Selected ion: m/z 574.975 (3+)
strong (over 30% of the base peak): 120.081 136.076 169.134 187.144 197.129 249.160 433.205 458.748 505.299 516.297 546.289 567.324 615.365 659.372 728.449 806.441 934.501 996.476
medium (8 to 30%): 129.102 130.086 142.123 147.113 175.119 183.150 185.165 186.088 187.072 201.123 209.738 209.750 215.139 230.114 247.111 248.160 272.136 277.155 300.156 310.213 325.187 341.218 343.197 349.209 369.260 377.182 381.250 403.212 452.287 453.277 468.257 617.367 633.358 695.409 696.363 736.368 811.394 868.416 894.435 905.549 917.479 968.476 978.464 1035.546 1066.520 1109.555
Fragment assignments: y1-H2O+ 129.102, y1-NH3+ 130.086, imm Y 136.076, y1+ 147.113, y2+ 248.160, a2+ 249.160, b2+ 277.155, y3+ 349.209, y5+ 505.299, y6+ 633.358, y8+ 894.435, y9-NH3+ 978.464, y10+ 1066.520
Candidate: YLPVLAATNM(ox)QGVTTK (99%)
Modifications: oxidation on M10
Formula: C76H127N19O24S
Share of listed intensity explained: 21%
From protein: ABC-type transporter, periplasmic component: HAAT family (H16_A3630, Q0K5N4)
Species: Cupriavidus necator
Neutral mass: 1721.903 Da
Residues the ladder does not order: Y1-L2, P3-A6, A7-T8, N9-M10, G12-V13

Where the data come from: Source organism: Cupriavidus necator H16. Conditions of this sample: strain: H16 (DSM 428); genome: GCA_000009285.2; material: whole cells; setting: chemostat steady state; medium: minimal medium, ammonium limitation (fructose carbon source); dilution rate: 0.25 per hour. Digestion enzyme: trypsin. Fragmentation was carried out by HCD, with Q Exactive HF as the instrument.